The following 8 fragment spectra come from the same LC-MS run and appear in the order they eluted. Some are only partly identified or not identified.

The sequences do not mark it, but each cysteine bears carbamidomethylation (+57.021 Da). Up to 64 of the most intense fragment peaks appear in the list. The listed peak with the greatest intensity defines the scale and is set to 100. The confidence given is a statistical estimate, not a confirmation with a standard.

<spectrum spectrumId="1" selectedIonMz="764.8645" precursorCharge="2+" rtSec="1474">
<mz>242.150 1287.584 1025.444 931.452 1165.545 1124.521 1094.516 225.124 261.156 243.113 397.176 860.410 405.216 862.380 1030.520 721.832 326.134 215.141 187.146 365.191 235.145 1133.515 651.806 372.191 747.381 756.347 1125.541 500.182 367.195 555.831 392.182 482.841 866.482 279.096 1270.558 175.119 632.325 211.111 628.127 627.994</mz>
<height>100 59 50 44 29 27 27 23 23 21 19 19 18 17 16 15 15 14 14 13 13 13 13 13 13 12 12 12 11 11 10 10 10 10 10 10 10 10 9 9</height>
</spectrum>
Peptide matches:
1. IQYVYDDEIENK (confidence 99%)
Mods: none
Measured neutral mass: 1527.714 Da
Termini: one end was not made by the enzyme
Residues whose order the peaks leave open: I1-Q2, E8-E10, N11-K12
Matched peaks: y2 +NK 261.156, y5 +EIE 632.325, y7 +DD 862.380, y8 +Y 1025.444, y9 +V 1124.521, y10 +Y 1287.584, b2 +IQ 242.150, b3 +Y 405.216, y3-18 372.191, y10-17 1270.558, b2-17 225.124, prec-17^2 756.347, int YD 279.096

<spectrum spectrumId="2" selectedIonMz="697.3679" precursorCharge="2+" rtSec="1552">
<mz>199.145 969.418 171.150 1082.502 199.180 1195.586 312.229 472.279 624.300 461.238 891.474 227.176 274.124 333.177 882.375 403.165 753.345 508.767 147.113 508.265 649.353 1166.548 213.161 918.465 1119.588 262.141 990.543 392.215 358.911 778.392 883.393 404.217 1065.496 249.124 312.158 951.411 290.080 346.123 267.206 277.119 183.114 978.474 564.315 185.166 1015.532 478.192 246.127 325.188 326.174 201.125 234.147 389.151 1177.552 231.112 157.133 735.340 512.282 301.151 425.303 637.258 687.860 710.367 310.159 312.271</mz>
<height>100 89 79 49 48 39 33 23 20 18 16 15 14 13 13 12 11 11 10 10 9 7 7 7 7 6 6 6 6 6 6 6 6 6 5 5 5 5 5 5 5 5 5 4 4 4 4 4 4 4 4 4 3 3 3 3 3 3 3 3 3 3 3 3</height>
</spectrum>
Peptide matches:
1. VVIISEEYGAADK (confidence 99%)
Mods: none
Measured neutral mass: 1392.721 Da
Termini: one end was not made by the enzyme
Residues whose order the peaks leave open: S5-E6
Matched peaks: y1 +K 147.113, y2 +D 262.141, y3 +A 333.177, y4 +A 404.217, y5 +G 461.238, y6 +Y 624.300, y7 +E 753.345, y9 +SE 969.418, y10 +I 1082.502, y11 +I 1195.586, b2 +VV 199.145, b3 +I 312.229, y9-18 951.411, a2 171.150, int IS-18 183.114, int VI-28 185.166, int II-28 199.180, int IS 201.125, int VI 213.161, int II 227.176, int SEE 346.123

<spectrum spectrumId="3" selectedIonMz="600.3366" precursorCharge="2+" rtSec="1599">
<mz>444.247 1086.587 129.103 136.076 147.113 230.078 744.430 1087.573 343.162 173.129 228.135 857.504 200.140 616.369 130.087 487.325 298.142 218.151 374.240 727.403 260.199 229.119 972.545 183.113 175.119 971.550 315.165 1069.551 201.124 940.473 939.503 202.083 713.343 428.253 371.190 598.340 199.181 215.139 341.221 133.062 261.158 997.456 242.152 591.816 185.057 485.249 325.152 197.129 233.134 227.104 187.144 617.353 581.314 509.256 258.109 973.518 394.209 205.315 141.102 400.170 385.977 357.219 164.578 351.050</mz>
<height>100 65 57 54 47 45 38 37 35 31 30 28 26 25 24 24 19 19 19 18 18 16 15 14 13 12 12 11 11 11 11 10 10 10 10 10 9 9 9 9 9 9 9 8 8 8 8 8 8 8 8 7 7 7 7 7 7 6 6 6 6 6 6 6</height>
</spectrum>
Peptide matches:
1. IN(+0.98)NIQELNIK (confidence 75%)
2. INN(+0.98)IQELNIK (confidence 20%)
Measured neutral mass: 1198.659 Da
Matched peaks for the leading candidate: y1 +K 147.113, y2 +I 260.199, y3 +N 374.240, y4 +L 487.325, y5 +E 616.369, y6 +Q 744.430, y7 +I 857.504, y8 +N 971.550, y9 +N(+0.98) 1086.587, b2 +IN(+0.98) 229.119, b3 +N 343.162, b6 +IQE 713.343, b8 +LN 940.473, y1-18 129.103, y1-17 130.087, y3-17 357.219, y6-17 727.403, y9-17 1069.551, b3-18 325.152, a2 201.124, a3 315.165, prec-17^2 591.816, int LNI 341.221

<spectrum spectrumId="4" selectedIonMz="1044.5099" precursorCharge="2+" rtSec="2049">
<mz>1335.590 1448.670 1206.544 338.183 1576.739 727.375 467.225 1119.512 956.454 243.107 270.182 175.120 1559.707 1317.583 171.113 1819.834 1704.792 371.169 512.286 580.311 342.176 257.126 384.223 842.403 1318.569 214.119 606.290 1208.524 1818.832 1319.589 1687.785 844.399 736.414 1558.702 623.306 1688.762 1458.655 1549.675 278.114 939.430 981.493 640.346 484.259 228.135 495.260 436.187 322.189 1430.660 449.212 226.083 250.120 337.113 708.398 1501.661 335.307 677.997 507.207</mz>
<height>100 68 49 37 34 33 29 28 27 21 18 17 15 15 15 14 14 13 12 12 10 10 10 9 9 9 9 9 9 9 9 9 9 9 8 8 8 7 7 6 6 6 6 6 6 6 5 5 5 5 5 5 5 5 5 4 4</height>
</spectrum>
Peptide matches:
1. GLVNQQIESYNDFIEYR (confidence 99%)
Mods: none
Measured neutral mass: 2087.005 Da
Termini: one end was not made by the enzyme
Residues whose order the peaks leave open: G1-L2
Matched peaks: y1 +R 175.120, y2 +Y 338.183, y3 +E 467.225, y4 +I 580.311, y5 +F 727.375, y6 +D 842.403, y7 +N 956.454, y8 +Y 1119.512, y9 +S 1206.544, y10 +E 1335.590, y11 +I 1448.670, y12 +Q 1576.739, y13 +Q 1704.792, y14 +N 1818.832, b2 +GL 171.113, b3 +V 270.182, b4 +N 384.223, b5 +Q 512.286, b6 +Q 640.346, y3-18 449.212, y7-17 939.430, y10-18 1317.583, y10-17 1318.569, y11-18 1430.660, y12-17 1559.707, y13-17 1687.785, b5-17 495.260, int VN 214.119, int NQ 243.107, int YN-28 250.120, int QQ 257.126, int YN 278.114, int VNQ 342.176, int NQQ 371.169, y14 iso1 1819.834

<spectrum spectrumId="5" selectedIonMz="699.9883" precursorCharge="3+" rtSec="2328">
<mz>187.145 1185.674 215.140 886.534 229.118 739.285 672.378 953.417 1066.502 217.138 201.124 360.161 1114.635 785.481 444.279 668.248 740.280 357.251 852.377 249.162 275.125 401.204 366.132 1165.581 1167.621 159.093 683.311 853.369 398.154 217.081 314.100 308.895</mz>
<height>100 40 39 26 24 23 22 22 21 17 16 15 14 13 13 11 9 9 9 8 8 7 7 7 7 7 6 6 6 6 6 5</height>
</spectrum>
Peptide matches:
1. IDMIDESEVLTIADEMHH (confidence 90%)
Mods: none
Measured neutral mass: 2096.943 Da
Termini: one end was not made by the enzyme
Residues whose order the peaks leave open: I1-D2, I4-E8, D14-H18
Matched peaks: y5 668.248, y6 +A 739.285, y7 +I 852.377, y8 +T 953.417, y9 +L 1066.502, y10 +V 1165.581, b2 +ID 229.118, b3 +M 360.161, y2-18 275.125, a2 201.124, int EMH 398.154, int TIAD 401.204

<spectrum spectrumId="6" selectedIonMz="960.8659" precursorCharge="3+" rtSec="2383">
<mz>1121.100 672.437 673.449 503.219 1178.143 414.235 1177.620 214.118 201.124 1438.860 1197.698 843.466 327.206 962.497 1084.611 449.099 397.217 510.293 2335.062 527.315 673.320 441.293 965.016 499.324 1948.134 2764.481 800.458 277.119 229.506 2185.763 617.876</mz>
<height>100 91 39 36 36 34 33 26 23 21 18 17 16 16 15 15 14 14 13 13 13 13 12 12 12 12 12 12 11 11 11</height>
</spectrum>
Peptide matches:
1. SIVNILPSESDSSIQLLQITERPNVK (confidence 90%)
Mods: none
Measured neutral mass: 2879.576 Da
Termini: one end was not made by the enzyme
Residues whose order the peaks leave open: S1-I2, V3-N4, P7-I14, Q15-L16, Q18-I19, T20-K26
Matched peaks: y7 843.466, y9 +QI 1084.611, y10 +L 1197.698, y12 +QL 1438.860, y20^2 1121.100, y21^2 +L 1177.620, b2 +SI 201.124, b4 +VN 414.235, b5 +I 527.315, b5-17 510.293, a5 499.324, int VN 214.118

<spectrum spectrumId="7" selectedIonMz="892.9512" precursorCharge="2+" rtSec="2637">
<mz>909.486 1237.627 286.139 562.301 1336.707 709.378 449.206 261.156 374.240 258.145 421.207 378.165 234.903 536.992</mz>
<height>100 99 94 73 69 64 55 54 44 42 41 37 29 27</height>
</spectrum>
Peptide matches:
1. N(+0.98)GLYVDNVSIFGMLNK (confidence 90%)
Mods: deamidation on N1
Measured neutral mass: 1783.888 Da
Residues whose order the peaks leave open: N1-L3, D6-V8, S9-I10, G12-M13, N15-K16
Matched peaks: y2 +NK 261.156, y3 +L 374.240, y5 +GM 562.301, y6 +F 709.378, y8 +SI 909.486, y11 +DNV 1237.627, y12 +V 1336.707, b3 +N(+0.98)GL 286.139, b4 +Y 449.206, a3 258.145, a4 421.207, int YVD 378.165

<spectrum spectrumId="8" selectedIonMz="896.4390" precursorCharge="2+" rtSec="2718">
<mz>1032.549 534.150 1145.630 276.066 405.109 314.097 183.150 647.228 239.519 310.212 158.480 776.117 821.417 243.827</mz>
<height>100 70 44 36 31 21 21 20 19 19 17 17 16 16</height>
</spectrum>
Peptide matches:
1. DCEEIIPEWLNFVK (confidence 90%)
Mods: only the fixed ones
Measured neutral mass: 1790.863 Da
Termini: one end was not made by the enzyme
Residues whose order the peaks leave open: D1-C2, P7-K14
Matched peaks: y8 1032.549, y9 +I 1145.630, b2 +DC 276.066, b3 +E 405.109, b4 +E 534.150, b5 +I 647.228

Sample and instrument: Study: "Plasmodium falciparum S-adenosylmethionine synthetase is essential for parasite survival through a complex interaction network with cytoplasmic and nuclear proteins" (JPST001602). Experimental condition: organism: Plasmodium falciparum; strain: NF54; extract: streptavidin pull-down of biotinylated proteins; method: nanoLC-MS/MS Orbitrap Exploris 480 DDA positive mode. Enzyme used for proteolysis: trypsin. Fragmentation: HCD.